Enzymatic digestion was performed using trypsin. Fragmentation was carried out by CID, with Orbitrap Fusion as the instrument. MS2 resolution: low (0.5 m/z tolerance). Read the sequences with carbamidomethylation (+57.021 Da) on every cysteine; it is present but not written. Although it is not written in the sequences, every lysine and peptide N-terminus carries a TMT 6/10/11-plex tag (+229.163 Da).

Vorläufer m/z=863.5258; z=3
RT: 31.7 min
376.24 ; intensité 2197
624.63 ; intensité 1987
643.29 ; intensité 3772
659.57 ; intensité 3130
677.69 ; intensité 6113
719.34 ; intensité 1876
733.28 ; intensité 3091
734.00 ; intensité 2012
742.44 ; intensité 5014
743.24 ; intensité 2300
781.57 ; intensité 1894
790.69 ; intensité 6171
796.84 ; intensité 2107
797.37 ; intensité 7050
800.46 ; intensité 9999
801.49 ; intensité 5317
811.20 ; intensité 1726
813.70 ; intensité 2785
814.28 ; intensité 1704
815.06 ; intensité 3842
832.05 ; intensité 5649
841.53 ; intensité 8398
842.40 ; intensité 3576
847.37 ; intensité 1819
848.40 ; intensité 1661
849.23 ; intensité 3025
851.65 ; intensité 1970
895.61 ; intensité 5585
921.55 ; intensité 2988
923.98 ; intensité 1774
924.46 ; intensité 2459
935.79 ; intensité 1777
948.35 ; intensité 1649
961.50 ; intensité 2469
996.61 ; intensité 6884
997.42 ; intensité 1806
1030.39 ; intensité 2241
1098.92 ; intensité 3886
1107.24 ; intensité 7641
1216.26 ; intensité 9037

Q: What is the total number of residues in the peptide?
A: Length: 19 residues.

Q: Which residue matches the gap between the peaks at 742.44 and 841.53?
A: Spacing 99.09 -> valine (V), residue mass 99.07.

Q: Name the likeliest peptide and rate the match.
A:
  NGELVVPAPEKPVPQGAAK, 0.99

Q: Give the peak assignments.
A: 376.24 -> y1+; 643.29 -> b4+; 677.69 -> y9++; 742.44 -> b5+; 743.24 -> b5+ iso1; 781.57 -> y11-H2O++; 790.69 -> y11++; 797.37 -> b11++; 800.46 -> y6+; 801.49 -> y6+ iso1; 841.53 -> b6+; 842.40 -> b6+ iso1; 921.55 -> b7-NH3+; 924.46 -> y14++; 996.61 -> y8+; 997.42 -> y8+ iso1; 1030.39 -> y16++; 1107.24 -> b18++

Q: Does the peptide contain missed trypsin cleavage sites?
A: Zero.